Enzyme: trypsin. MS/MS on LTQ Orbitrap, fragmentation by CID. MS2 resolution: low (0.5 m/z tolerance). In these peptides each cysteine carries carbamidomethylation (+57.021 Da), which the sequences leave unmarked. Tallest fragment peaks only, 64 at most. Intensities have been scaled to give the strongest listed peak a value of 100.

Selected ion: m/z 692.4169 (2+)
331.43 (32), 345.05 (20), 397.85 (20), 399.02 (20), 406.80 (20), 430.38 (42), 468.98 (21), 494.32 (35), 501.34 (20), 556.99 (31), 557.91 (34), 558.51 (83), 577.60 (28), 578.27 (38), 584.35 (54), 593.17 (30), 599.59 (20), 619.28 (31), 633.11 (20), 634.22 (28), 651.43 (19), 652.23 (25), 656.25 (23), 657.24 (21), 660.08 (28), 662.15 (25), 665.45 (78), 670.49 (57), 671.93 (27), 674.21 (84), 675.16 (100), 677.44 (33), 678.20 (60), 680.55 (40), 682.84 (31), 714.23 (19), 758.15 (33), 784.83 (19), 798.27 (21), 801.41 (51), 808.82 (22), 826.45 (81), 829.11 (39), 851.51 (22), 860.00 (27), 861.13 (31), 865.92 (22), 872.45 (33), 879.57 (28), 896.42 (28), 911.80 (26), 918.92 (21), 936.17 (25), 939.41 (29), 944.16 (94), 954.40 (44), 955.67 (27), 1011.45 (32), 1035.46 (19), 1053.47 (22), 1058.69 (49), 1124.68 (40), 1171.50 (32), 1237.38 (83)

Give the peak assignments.
331.43 y3; 430.38 y4; 494.32 b5-18; 501.34 y5; 558.51 y6; 652.23 b7-18; 670.49 b7; 714.23 y8; 801.41 y9; 826.45 b9; 872.45 y10; 954.40 b11; 1035.46 b12-18; 1053.47 b12; 1058.69 y12; 1124.68 b13; 1171.50 y13

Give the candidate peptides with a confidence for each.
IVIDAASGVGAVALK [very strong, 99%]

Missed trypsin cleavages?
No missed cleavages.